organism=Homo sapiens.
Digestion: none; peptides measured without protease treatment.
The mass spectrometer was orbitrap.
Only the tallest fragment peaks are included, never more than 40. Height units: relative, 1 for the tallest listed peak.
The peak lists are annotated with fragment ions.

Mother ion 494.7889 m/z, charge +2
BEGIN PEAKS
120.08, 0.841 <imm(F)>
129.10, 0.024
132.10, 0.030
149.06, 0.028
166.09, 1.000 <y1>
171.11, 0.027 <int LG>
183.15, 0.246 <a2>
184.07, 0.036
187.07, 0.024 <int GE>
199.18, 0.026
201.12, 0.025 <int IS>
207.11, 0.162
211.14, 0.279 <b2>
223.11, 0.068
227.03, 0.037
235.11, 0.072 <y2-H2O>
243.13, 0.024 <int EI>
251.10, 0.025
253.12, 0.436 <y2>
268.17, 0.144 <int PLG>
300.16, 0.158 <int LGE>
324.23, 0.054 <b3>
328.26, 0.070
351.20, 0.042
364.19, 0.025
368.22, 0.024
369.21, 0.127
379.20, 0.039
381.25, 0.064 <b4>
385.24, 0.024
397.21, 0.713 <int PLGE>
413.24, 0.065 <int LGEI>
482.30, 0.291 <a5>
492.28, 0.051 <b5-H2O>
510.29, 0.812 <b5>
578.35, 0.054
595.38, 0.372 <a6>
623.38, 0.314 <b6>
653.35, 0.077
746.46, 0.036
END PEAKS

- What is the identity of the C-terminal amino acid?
  Phenylalanine, symbol F.

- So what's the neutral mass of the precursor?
  Taking the proton mass 1.00728 off the m/z and then multiplying by 2 gives 987.563 Da.

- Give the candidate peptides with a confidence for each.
  IPLGEIISF (confidence 99%)